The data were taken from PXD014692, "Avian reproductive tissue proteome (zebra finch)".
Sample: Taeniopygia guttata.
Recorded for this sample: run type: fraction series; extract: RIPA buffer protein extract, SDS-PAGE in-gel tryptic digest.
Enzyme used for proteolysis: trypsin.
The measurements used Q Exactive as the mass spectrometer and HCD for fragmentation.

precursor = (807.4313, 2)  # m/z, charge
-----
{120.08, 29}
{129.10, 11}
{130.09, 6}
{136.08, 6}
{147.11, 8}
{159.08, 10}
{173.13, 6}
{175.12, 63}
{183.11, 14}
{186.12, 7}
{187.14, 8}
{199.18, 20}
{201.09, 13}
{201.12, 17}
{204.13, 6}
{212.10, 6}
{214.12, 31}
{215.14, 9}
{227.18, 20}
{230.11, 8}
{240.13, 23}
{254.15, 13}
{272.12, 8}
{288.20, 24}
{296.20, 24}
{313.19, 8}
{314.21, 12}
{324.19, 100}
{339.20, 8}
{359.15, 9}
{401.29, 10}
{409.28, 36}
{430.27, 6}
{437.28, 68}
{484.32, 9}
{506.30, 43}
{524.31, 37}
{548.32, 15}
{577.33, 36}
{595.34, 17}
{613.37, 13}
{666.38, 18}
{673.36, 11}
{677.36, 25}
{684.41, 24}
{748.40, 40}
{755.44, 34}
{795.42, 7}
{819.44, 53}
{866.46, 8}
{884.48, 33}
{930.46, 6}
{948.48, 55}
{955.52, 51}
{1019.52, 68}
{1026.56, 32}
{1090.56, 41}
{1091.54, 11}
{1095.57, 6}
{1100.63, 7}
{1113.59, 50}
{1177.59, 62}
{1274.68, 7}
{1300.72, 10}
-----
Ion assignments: y1 175.12, y2 288.20, y3 401.29, y4 548.32, y5 677.36, y6 748.40, y7 819.44, y8 948.48, y9 1019.52, y10 1090.56, y11 1177.59, b3 324.19, b4 437.28, b5 524.31, b6 595.34, b7 666.38, b8 795.42, b9 866.46, y4-CH4SO 484.32, y5-CH4SO 613.37, y6-CH4SO 684.41, y7-CH4SO 755.44, y8-CH4SO 884.48, y8-H2O 930.46, y9-CH4SO 955.52, y10-CH4SO 1026.56, y11-CH4SO 1113.59, b5-H2O 506.30, b6-H2O 577.33, a2 183.11, a3 296.20, a4 409.28, SA internal 159.08, LS-CO internal 173.13, LL-CO internal 199.18, AE internal 201.09, LS internal 201.12, SAA-H2O internal 212.10, LL internal 227.18, SAA internal 230.11, AAE internal 272.12, LLS internal 314.21, SAAE internal 359.15
What it could be:
  (-17.03)-QVLLSAAEAAEM(+15.99)ILR, 0.99
Modified residues: cyclisation to pyroglutamate on the N-terminus and oxidation on M12
Monoisotopic mass: 1612.8494 Da
Share of listed intensity explained: 84%
Bond coverage: 12 of 14
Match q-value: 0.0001
Protein: T-complex protein 1 subunit beta (CCT2, A0A674H133)
Taxon: Taeniopygia guttata
Precursor neutral mass: 1612.848 Da
Residues the ladder does not order: Q1-L3